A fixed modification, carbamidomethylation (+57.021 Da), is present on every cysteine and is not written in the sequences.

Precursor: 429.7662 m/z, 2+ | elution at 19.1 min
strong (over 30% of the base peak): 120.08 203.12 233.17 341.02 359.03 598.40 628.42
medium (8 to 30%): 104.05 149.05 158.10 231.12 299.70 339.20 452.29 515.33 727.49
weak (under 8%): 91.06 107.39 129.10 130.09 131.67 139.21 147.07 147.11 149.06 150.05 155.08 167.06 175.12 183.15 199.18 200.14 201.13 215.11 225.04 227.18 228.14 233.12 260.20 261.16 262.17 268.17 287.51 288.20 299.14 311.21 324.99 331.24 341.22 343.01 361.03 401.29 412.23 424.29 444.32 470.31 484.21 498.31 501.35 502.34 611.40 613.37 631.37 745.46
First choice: MVLNLLR [99%]
Mods: none | Elemental formula: C38H71N11O9S | Monoisotopic mass: 857.5157 Da | Intensity explained: 28% | Bonds covered: 6 of 6 | From protein: Exosome RNA helicase MTR4 (MTREX, P42285) | Location: 569-575 | Measured neutral mass: 857.518 Da | Residues whose order the peaks leave open: none
Explained peaks:
175.12: y1
288.20: y2
401.29: y3
515.33: y4
628.42: y5
727.49: y6
231.12: b2
498.31: y4-NH3
203.12: a2
341.22: int. LNL
104.05: immonium M

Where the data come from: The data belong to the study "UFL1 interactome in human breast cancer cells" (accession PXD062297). The biological material was derived from Homo sapiens. Recorded for this sample: strain: MDA-MB-231; material: cells; genotype: stable expression of Flag-UFL1; treatment: MG132; anti-Flag pull-down of Flag-UFL1; time: 6 h MG132; extract: anti-Flag immunoprecipitate, in-gel tryptic digest. Digestion enzyme: trypsin. Acquired on Q Exactive with HCD.